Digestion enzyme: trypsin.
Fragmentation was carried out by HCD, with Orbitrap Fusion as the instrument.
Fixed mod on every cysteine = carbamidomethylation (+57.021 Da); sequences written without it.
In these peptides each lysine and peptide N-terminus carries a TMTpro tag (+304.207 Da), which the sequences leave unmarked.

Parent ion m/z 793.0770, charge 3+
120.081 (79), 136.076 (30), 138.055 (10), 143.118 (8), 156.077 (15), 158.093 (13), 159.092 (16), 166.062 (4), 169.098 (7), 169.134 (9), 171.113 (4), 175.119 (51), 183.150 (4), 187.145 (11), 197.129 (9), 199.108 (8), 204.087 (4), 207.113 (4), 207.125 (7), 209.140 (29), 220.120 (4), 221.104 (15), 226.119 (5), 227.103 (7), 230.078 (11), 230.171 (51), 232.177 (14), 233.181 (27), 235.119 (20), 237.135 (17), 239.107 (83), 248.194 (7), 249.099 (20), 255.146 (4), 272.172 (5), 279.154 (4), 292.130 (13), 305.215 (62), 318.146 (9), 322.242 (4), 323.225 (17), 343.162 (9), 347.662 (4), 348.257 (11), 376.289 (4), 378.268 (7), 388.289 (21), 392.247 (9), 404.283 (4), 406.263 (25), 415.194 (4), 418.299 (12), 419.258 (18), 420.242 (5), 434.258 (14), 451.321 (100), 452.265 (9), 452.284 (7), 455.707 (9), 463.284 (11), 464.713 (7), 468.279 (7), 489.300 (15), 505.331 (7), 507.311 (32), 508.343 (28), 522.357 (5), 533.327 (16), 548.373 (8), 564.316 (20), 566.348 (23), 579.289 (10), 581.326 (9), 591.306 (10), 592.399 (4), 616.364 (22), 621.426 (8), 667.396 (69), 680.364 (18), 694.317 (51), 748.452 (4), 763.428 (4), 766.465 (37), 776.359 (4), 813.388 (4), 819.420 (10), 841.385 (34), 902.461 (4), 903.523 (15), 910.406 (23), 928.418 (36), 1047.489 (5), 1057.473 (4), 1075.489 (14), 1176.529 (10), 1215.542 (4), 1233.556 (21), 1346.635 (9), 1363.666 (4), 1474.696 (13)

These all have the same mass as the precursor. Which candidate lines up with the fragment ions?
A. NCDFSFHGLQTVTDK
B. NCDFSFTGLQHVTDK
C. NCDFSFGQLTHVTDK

B
How many b and y ions match? 11 for A, 16 for B and 13 for C.

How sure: 0.99
Explained peaks: 451.321: y1, 566.348: y2, 667.396: y3, 766.465: y4, 903.523: y5, 452.265: y5^2, 419.258: b1, 579.289: b2, 694.317: b3, 841.385: b4, 928.418: b5, 1075.489: b6, 1176.529: b7, 1233.556: b8, 1346.635: b9, 1474.696: b10, 748.452: y4-H2O, 910.406: b5-H2O, 1057.473: b6-H2O, 1215.542: b8-H2O, 813.388: a4, 1047.489: a6, 120.081: imm F, 305.215: intact tag